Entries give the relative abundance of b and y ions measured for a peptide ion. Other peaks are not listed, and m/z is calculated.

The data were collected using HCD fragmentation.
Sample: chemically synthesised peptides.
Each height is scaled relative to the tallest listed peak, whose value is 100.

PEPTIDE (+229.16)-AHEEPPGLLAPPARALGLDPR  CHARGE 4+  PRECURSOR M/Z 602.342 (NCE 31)
175.119 4 y1
219.637 2 b2++
272.172 100 y2
284.158 5 b3++
301.207 2 b1
348.679 9 b4++
397.206 25 b5++
438.266 7 b2
474.243 13 b7++
530.785 15 b8++
567.309 7 b3
571.005 6 y17+++
581.838 4 y11++
587.327 7 b9++
617.357 4 y12++
622.845 2 b10++
673.899 4 y13++
696.351 38 b4
730.441 1 y14++
758.952 3 y15++
793.404 1 b5
807.478 9 y16++
856.004 3 y17++
947.478 2 b7
1060.562 3 b8
1173.646 1 b9
1244.684 2 b10

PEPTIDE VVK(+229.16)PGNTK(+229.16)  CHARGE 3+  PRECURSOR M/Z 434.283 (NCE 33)
199.144 16 b2
278.705 13 b3++
373.224 74 y5++
376.276 32 y1
477.323 33 y2
551.853 100 y6++
556.402 62 b3
591.366 21 y3
601.387 11 y7++
648.388 60 y4
745.441 42 y5

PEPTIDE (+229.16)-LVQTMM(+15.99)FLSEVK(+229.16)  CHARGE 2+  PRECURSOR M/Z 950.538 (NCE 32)
343.254 71 b1
376.276 100 y1
442.323 72 b2
475.344 44 y2
570.381 49 b3
604.387 13 y3
671.429 36 b4
691.419 46 y4
802.469 32 b5
804.503 24 y5
949.505 18 b6
951.571 25 y6
1096.573 12 b7
1098.607 13 y7
1209.657 14 b8
1229.647 9 y8
1296.689 8 b9
1330.695 16 y9
1425.732 9 b10
1458.753 14 y10
1557.822 14 y11

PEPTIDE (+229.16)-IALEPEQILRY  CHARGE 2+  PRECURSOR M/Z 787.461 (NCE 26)
338.182 4 y2
343.254 54 b1
414.291 27 b2
451.266 2 y3
527.375 26 b3
564.350 3 y4
656.418 100 b4
692.409 28 y5
696.924 54 b10++
882.513 24 b6
918.504 82 y7
1010.572 13 b7
1047.547 22 y8
1123.656 9 b8
1160.631 24 y9
1231.668 62 y10
1236.740 5 b9

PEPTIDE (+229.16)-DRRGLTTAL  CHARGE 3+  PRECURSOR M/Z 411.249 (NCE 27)
132.102 96 y1
203.139 27 y2
251.153 2 b2++
304.187 4 y3
329.203 23 b3++
345.197 36 b1
357.714 3 b4++
405.234 52 y4
414.256 3 b5++
444.275 40 y8++
464.780 5 b6++
501.298 17 b2
515.304 40 b7++
550.822 100 b8++

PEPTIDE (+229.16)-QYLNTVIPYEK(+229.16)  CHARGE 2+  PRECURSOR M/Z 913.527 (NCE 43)
358.229 100 b1
376.276 42 y1
505.318 20 y2
521.292 52 b2
634.376 26 b3
668.382 7 y3
748.419 36 b4
765.434 52 y4
849.467 29 b5
878.518 6 y5
948.535 9 b6
1061.619 2 b7

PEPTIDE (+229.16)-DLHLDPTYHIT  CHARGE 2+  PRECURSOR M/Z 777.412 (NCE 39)
120.066 1 y1
233.150 2 y2
345.197 57 b1
370.208 9 y3
412.229 100 b5++
458.281 42 b2
460.756 8 b6++
511.279 12 b7++
533.272 1 y4
592.811 3 b8++
595.340 60 b3
661.341 3 b9++
708.424 23 b4
731.372 3 y6
823.451 87 b5
920.504 2 b6
1021.552 5 b7
1184.615 5 b8